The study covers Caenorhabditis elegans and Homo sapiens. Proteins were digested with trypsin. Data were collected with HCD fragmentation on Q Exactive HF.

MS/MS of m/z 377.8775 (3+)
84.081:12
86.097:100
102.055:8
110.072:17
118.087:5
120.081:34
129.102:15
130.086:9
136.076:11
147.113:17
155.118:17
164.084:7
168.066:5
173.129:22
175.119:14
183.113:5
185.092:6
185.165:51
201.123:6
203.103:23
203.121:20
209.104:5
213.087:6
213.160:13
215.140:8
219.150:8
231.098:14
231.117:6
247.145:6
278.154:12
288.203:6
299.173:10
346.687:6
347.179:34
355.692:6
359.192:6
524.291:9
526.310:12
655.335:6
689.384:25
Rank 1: unassigned
Neutral mass: 1130.611 Da